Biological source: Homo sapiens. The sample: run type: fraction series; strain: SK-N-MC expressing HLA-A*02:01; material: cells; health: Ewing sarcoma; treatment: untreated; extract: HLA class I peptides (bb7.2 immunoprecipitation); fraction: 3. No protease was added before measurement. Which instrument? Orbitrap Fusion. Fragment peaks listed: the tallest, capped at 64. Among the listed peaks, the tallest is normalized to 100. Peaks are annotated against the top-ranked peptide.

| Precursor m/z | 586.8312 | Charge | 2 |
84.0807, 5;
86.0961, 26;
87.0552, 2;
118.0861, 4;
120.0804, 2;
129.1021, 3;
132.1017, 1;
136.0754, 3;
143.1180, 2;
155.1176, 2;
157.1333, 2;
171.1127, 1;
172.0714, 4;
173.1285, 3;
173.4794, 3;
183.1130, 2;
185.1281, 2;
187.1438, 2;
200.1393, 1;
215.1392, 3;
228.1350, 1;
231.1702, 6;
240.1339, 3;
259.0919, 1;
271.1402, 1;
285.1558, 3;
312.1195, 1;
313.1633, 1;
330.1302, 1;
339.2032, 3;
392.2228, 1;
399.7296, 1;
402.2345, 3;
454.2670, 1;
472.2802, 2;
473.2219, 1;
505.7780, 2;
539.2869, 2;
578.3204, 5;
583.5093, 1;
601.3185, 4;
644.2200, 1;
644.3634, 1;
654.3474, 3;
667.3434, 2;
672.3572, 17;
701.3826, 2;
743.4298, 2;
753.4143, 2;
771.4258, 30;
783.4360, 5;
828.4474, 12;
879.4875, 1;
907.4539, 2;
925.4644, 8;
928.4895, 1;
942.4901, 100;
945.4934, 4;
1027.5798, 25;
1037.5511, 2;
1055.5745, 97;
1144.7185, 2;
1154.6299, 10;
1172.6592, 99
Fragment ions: y1 (118.0861) | y2 (231.1702) | y4 (402.2345) | y7 (701.3826) | b4 (472.2802) | b5 (601.3185) | b6 (672.3572) | b7 (771.4258) | b8 (828.4474) | b9 (942.4901) | b10 (1055.5745) | b4-18 (454.2670) | b6-18 (654.3474) | b7-18 (753.4143) | b9-17 (925.4644) | a6 (644.3634) | a7 (743.4298) | a10 (1027.5798) | precursor-17^2+ (578.3204) | precursor (1172.6592) | int AV-28 (143.1180) | int AV (171.1127) | int GN (172.0714) | int TL-28 (187.1438) | int NI-28 (200.1393) | int TL (215.1392) | int NI (228.1350) | int EE (259.0919) | int VGN (271.1402) | int GNI (285.1558) | int EEA-18 (312.1195) | int EEA (330.1302) | int TLEE (473.2219) | imm K-17 (84.0807) | imm L/I (86.0961) | imm N (87.0552)
What it could be: {"KTLEEAVGNIV": 0.99}
Formula: C51H89N13O18; Precursor error: +2.6 ppm; Matched intensity: 88%; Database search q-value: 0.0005; Protein match: Coatomer subunit gamma-1 (COPG1, Q9Y678); Residues: 795-805; Taxon: Homo sapiens; Order not fixed by the main ion series: K1-E4